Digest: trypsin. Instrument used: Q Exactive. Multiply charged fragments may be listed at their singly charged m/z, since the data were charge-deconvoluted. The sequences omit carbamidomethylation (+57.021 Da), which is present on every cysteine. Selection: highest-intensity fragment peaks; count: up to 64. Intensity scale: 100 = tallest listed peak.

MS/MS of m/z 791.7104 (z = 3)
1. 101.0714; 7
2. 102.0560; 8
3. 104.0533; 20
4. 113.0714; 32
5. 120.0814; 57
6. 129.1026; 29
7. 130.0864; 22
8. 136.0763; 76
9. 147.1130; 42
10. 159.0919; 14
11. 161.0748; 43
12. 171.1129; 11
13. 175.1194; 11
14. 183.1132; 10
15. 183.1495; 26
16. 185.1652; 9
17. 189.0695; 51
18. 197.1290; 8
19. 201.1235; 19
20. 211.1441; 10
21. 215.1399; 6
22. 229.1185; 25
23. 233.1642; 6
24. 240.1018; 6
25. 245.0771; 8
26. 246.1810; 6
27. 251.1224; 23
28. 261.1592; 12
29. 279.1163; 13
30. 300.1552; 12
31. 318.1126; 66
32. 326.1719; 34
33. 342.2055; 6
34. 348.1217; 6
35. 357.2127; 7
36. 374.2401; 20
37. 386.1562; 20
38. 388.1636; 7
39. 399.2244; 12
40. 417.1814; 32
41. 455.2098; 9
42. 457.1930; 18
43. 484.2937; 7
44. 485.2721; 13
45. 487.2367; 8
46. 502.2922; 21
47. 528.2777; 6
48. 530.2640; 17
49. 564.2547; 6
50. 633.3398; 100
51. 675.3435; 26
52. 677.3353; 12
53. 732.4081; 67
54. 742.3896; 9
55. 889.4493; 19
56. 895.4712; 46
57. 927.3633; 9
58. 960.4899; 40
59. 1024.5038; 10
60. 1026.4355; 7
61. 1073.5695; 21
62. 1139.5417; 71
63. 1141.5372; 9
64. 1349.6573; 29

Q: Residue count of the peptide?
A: Residues: 20.

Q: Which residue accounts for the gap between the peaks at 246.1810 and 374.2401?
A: The spacing comes out at 128.0591. That corresponds to glutamine (Q), residue mass 128.0586.

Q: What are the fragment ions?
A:
- y(1), 147.1130
- y(2), 246.1810
- y(3), 374.2401
- y(5), 633.3398
- y(6), 732.4081
- y(7), 895.4712
- y(9), 1139.5417
- y(11)(2+), 675.3435
- b(2), 189.0695
- b(3), 318.1126
- b(4), 417.1814
- b(5), 530.2640
- b(6), 677.3353
- y(1)-H2O, 129.1026
- y(1)-NH3, 130.0864
- y(3)-NH3, 357.2127
- y(4)-NH3, 485.2721
- a(2), 161.0748
- internal PI-CO, 183.1495
- internal EV-CO, 201.1235
- internal PI, 211.1441
- internal EV, 229.1185
- internal LF-CO, 233.1642
- internal DE, 245.0771
- internal FM-CO, 251.1224
- internal LF, 261.1592
- internal FM, 279.1163
- internal DPI, 326.1719
- internal EVL, 342.2055
- internal MTD, 348.1217
- internal MQQ, 388.1636
- internal VMQQ, 487.2367
- Imm-Q, 101.0714
- Imm-E, 102.0560
- Imm-M, 104.0533
- Imm-F, 120.0814
- Imm-Y, 136.0763

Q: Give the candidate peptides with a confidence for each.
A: GMEVLFMTDPIDEYVMQQVK (near certain, 99%)